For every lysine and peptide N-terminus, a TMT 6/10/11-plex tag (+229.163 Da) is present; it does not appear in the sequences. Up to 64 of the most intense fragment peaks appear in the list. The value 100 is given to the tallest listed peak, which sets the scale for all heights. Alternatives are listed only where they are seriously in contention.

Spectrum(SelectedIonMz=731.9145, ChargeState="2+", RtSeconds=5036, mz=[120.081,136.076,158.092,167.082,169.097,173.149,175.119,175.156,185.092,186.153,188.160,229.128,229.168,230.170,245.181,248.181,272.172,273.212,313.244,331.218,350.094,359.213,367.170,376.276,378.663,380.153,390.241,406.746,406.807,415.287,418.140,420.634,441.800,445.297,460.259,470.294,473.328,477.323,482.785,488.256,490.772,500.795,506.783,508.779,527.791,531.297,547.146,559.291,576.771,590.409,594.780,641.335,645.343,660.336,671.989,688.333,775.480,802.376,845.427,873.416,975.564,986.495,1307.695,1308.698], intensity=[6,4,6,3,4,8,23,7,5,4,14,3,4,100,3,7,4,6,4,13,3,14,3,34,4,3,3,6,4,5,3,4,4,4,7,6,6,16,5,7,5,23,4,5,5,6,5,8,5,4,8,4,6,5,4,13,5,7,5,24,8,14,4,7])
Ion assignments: 230.170 intact tag, 376.276 y1, 873.416 b6, 477.323 y2, 986.495 b7, 359.213 b1, 688.333 b4, 331.218 a1, 559.291 b3, 975.564 y7, 460.259 a2, 488.256 b2, 802.376 b5, 531.297 a3, 775.480 y5, 660.336 a4, 590.409 y3
Best hit: EEAENAITK [confident, 99%]
Calculated mass: 1461.8081 Da; Precursor mass error: +4.4 ppm; Matched intensity: 52%; Observed mass: 1461.814 Da

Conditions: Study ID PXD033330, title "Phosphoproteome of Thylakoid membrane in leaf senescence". Organism of origin: Arabidopsis thaliana. Sample conditions: material: leaf thylakoid membrane; extract: phosphopeptides (Fe3+-NTA IMAC enrichment); fraction: 03. Digestion protease: trypsin. The data come from Q Exactive.